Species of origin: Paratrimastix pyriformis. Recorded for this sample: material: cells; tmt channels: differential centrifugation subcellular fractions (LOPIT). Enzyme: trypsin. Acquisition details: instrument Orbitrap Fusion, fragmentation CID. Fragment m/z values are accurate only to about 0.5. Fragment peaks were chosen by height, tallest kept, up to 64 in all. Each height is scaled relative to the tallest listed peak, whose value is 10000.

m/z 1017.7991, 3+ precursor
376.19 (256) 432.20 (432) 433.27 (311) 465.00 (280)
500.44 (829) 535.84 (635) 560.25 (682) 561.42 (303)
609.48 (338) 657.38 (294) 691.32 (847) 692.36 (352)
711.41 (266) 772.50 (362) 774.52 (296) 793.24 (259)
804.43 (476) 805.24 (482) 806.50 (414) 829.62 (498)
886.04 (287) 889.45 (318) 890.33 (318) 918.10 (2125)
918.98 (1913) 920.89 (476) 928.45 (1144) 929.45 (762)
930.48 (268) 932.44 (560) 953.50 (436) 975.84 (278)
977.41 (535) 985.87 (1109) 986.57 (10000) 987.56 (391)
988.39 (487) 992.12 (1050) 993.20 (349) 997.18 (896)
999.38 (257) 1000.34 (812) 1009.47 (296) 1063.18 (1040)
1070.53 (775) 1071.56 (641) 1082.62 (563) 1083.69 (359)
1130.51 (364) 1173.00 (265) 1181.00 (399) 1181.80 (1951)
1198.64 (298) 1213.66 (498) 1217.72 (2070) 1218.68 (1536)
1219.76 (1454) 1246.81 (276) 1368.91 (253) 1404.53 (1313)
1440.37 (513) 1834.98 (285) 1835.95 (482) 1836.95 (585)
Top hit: (+229.16)-QAVEDGVAAM(+15.99)PEGC(+57.02)TNDEQLMQWAR (99%)
Modifications: a TMT 6/10/11-plex tag on the N-terminus, oxidation on M10 and carbamidomethylation on C14; Chemical formula: C123[13C]4H200N35[15N]O45S3; Calculated mass: 3050.3735 Da; Matched intensity: 49%; Bonds covered: 11 of 24; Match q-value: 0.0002; Protein match: Malic enzyme (PAPYR_8487, A0ABQ8UD51); Taxon: Paratrimastix pyriformis; Order taken from the database: Q1-E4, G6-V7, P11-E18, W23-R25
Assignments:
- 986.57: b17-H2O(2+)
- 918.10: y15(2+)
- 1217.72: b10
- 1218.68: b10 13C
- 928.45: b7
- 691.32: y5
- 500.44: b8(2+) or a3
- 1070.53: b9
- 560.25: y4
- 1071.56: b9 13C
- 932.44: y7
- 804.43: y6
- 432.20: y3
- 1181.00: b20(2+)
- 772.50: b5
- 692.36: y5 13C
- 561.42: y4 13C
- 657.38: b4
- 999.38: b8